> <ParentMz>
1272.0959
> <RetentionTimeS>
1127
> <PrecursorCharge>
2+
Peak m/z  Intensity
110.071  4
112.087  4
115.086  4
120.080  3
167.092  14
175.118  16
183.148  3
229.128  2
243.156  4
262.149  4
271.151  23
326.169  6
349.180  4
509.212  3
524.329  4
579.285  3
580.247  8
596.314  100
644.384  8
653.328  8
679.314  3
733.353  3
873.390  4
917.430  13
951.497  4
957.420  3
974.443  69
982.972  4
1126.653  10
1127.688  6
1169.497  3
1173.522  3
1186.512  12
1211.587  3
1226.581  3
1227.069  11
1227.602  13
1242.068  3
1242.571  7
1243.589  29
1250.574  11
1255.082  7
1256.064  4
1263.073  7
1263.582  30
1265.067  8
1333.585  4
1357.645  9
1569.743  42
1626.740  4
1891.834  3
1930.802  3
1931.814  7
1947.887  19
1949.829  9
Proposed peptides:
  GGRPLDQVQC(+57.02)VFPDTH(+57.02)VAC(+57.02)SSR	0.70
  GGRPLDQVQC(+57.02)VFPD(+57.02)THVAC(+57.02)SSR	0.05
  something else	0.25
Same sequence; the site is what is uncertain.
Neutral mass: 2542.177 Da
Fragment assignments under the best match: imm. H (110.071) | imm. R-NH3 (112.087) | imm. F (120.080) | y1 (175.118) | a3 (243.156) | y2 (262.149) | b3 (271.151) | internal PLD (326.169) | y3 (349.180) | y4 (509.212) | b6-NH3 (579.285) | y5 (580.247) | b6 (596.314) | y6 (679.314) | y7 (873.390) | b9 (951.497) | y8-NH3 (957.420) | y8 (974.443) | y10-NH3 (1169.497) | y10 (1186.512) | y21++ (1243.589) | parent-H2O++ (1263.073) | parent-NH3++ (1263.582) | y11 (1333.585) | b12 (1357.645) | b14 (1569.743) | y16 (1947.887)

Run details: The sample was sourced from Mus musculus. The digest was prepared with trypsin. Spectra were recorded on Q Exactive HF using HCD fragmentation.